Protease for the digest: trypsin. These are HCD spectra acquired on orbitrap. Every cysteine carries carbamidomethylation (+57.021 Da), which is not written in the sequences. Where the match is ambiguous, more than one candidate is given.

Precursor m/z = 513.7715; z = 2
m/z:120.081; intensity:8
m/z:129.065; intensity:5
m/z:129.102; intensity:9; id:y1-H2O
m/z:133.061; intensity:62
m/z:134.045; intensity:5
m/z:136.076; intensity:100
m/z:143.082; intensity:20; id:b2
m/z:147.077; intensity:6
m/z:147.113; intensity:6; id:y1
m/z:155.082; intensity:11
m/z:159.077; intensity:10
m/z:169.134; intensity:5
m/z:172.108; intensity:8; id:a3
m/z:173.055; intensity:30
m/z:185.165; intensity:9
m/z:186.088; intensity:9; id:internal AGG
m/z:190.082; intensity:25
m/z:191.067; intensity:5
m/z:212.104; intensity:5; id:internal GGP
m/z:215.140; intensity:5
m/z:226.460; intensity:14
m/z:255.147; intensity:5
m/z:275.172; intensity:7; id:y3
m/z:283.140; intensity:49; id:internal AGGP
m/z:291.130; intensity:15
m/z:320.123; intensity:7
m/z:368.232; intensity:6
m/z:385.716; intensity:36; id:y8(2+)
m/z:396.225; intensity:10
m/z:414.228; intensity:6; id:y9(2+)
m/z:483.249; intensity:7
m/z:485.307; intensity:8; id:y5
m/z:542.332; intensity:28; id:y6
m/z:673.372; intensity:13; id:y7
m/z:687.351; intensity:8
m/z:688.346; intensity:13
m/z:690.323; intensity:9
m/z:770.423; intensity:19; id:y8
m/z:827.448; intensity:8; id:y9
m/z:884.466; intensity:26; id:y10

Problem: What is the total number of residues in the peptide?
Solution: Residues: 12.

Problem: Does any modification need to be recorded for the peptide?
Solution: No reportable modification.

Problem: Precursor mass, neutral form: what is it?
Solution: 1025.528 Da, from (m/z − 1.00728) × 2.

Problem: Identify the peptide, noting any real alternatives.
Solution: AAGGPMGPLGAK (prob. 99%)